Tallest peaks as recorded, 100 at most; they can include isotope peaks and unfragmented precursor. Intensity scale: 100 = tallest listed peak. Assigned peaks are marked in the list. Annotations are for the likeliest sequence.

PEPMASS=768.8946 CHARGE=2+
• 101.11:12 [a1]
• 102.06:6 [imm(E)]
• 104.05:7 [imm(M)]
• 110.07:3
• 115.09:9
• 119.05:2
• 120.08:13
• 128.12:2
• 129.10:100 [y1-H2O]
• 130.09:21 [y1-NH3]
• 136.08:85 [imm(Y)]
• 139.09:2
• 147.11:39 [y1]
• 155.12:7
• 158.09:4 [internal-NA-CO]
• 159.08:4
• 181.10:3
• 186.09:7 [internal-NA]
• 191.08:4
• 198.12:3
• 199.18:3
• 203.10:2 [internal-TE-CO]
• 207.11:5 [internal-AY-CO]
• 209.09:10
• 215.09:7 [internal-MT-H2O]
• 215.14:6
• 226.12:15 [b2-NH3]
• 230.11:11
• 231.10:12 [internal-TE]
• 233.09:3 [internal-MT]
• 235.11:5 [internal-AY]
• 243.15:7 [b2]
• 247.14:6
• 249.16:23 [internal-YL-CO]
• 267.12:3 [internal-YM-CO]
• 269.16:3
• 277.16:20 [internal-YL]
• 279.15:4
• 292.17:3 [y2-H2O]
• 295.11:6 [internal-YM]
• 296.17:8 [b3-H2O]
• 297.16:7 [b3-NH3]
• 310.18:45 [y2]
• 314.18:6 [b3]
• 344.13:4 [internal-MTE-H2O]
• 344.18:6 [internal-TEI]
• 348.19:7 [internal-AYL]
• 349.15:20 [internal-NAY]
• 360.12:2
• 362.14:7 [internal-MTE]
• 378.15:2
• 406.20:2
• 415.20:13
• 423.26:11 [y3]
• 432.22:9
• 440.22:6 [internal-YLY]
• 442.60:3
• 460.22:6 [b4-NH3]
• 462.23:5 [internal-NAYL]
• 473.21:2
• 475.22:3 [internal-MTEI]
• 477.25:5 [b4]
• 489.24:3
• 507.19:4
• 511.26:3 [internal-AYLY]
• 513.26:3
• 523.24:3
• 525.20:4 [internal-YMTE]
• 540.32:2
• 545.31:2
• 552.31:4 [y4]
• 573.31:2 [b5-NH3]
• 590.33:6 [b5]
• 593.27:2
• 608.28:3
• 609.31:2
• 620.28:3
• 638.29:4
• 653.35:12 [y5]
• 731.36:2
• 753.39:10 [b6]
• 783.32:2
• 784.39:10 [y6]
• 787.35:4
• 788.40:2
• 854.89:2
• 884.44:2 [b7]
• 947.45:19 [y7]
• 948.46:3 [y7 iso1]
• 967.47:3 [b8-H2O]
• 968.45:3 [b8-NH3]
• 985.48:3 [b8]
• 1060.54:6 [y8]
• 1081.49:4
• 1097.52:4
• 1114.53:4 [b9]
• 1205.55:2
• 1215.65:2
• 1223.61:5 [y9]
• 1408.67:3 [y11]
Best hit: KNAYLYMTEIYK (firm, 99%)
Modified residues: none
Elemental formula: C72H109N15O20S
Theoretical neutral mass: 1535.7694 Da
Precursor mass error: +3.4 ppm
Explained intensity: 78%
Cleavages seen: 11 of 11
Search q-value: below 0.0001
Source protein: Uncharacterized protein (FUT82_06465, A0A0B7GV07)
Residues whose order the peaks leave open: none

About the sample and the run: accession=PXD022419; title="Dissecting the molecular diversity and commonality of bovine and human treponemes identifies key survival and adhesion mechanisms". Recorded for this sample: material: cell pellet. Proteolysis was carried out with trypsin. Note that the instrument was Q Exactive.